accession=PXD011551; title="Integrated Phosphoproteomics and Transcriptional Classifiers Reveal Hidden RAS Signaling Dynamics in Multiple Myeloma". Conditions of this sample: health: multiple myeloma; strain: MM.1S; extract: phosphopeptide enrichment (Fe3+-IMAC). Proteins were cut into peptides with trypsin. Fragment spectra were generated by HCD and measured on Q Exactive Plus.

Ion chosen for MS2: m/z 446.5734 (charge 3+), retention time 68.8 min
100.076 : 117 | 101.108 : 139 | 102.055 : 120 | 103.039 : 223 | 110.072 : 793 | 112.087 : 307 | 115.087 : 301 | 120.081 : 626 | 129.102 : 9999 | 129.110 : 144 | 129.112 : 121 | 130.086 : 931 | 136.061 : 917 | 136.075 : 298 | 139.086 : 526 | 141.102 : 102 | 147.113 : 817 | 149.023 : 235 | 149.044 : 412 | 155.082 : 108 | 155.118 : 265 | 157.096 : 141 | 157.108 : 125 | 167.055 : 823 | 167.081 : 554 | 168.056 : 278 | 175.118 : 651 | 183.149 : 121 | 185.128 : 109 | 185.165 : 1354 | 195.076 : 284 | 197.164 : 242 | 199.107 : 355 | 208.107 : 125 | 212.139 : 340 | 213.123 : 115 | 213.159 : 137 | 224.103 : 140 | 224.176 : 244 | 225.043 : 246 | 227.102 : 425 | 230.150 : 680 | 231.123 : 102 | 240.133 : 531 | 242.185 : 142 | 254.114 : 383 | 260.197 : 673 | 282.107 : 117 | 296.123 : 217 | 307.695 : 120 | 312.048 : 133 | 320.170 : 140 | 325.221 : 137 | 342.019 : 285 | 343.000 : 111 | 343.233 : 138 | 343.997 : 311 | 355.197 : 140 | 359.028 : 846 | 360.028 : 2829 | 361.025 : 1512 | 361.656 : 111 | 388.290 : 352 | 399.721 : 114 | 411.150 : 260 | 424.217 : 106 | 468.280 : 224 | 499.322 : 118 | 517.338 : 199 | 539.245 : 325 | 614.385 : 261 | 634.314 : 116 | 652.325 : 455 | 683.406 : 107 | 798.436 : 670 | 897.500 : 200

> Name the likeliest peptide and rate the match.
TKIVDS(ph)PEKLK
Match probability: 99%
Other contenders: nothing close

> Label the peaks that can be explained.
y(1) 147.113, y(2) 260.197, y(3) 388.290, y(4) 517.338, y(5) 614.385, y(5) 2+ 307.695, b(2) 230.150, b(3) 343.233, y(1)-H2O 129.102, y(1)-NH3 130.086, y(2)-H2O 242.185, y(4)-H2O 499.322, y(6)-H3PO4 683.406, y(7)-H3PO4 798.436, y(7)-H3PO4 2+ 399.721, y(8)-H3PO4 897.500, b(2)-H2O 212.139, b(2)-NH3 213.123, b(3)-H2O 325.221, imm. K 101.108, imm. E 102.055

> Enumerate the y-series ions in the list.
y1, y2, y3, y4 and y5.